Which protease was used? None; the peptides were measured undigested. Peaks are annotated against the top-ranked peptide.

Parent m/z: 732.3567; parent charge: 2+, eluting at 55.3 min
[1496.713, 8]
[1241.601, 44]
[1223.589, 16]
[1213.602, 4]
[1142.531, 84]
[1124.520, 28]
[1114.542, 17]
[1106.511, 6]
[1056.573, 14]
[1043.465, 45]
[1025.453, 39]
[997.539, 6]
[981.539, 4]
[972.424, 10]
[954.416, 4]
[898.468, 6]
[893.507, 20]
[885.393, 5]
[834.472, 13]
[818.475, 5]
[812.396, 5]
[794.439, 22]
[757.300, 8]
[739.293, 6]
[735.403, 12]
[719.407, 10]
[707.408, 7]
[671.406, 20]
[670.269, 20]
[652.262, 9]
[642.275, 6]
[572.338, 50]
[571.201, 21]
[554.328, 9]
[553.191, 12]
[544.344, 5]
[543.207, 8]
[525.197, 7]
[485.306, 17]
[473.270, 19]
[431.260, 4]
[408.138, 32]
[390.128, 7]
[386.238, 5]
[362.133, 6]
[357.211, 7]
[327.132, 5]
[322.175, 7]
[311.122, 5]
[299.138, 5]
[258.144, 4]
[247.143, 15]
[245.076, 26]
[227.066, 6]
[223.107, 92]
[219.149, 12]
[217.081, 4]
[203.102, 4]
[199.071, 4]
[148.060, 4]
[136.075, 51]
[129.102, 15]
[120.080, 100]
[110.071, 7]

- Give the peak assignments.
  120.080 F immonium, 223.107 y2, 1142.531 b10, 136.075 Y immonium, 1043.465 b9, 1241.601 b11, 1025.453 b9-18, 408.138 b3, 1124.520 b10-18, 245.076 b2, 794.439 y8, 571.201 b4, 893.507 y9, 670.269 b5, 1114.542 a10, 1223.589 b11-18, 247.143 internal VF, 1056.573 y10, 219.149 internal VF-28, 553.191 b4-18, 972.424 b8, 652.262 b5-18, 757.300 b6, 543.207 a4, 322.175 y3, 357.211 internal SAVV, 707.408 y7, 390.128 b3-18, 227.066 b2-18, 739.293 b6-18, 642.275 a5, 386.238 internal KSAV, 885.393 b7, 327.132 internal YY, 299.138 internal YY-28, 954.416 b8-18, 258.144 internal SAV, 1213.602 a11, 217.081 a2

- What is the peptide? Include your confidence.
  EDYYVSKSAVVFG - 99%

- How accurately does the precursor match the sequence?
  Expected m/z 732.3563; deviation +0.6 ppm.